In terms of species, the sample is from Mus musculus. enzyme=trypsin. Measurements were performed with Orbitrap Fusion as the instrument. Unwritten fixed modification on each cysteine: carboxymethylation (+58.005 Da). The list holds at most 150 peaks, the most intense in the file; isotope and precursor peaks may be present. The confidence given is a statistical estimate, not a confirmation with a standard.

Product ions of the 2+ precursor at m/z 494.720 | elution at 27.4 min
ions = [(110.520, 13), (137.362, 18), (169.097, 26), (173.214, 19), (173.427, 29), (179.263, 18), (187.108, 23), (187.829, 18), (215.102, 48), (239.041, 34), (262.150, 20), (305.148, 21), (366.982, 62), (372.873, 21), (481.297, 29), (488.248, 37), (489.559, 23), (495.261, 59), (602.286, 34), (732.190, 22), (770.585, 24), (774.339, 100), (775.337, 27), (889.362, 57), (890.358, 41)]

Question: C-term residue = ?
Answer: R, arginine.

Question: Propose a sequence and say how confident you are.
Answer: VDGDNPESR [0.99]

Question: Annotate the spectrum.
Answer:
262.150  y2
488.248  y4
602.286  y5
774.339  y7
889.362  y8
215.102  b2
187.108  a2
775.337  y7 13C
890.358  y8 13C

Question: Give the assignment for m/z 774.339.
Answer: The annotation at m/z 774.339 is y7, which stands for the last 7 residues (GDNPESR), charge 1+.